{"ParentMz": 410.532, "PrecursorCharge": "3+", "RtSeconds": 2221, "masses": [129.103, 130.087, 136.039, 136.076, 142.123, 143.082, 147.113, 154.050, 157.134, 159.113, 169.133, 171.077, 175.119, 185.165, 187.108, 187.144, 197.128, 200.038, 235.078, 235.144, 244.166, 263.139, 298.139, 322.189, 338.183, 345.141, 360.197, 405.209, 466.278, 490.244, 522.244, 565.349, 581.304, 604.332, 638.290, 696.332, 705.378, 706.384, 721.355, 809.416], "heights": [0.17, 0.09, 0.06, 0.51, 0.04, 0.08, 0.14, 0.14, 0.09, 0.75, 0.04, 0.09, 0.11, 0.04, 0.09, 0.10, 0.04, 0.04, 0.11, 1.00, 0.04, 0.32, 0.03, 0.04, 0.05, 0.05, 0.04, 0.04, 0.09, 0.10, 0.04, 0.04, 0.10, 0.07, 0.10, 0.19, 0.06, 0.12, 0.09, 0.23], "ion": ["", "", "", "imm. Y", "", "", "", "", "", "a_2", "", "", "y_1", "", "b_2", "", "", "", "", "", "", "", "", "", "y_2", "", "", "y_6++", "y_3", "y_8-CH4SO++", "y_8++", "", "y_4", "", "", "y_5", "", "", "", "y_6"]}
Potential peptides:
1. SVSM(ox)LDDKYR (confidence 0.99)
Molecular formula: C51H84N14O19S
Calculated monoisotopic mass: 1228.5758 Da
Share of listed intensity explained: 41%
Measured neutral mass: 1228.574 Da
Residues the ladder does not order: S1-V2, S3-M4

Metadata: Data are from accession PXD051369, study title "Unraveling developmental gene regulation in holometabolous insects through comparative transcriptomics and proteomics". The sample was sourced from Bombyx mori. Experimental condition: material: whole animal; time: egg, freshly laid (white); stage: egg. Enzymatic digestion was performed using trypsin. These are HCD spectra acquired on Orbitrap Exploris 480.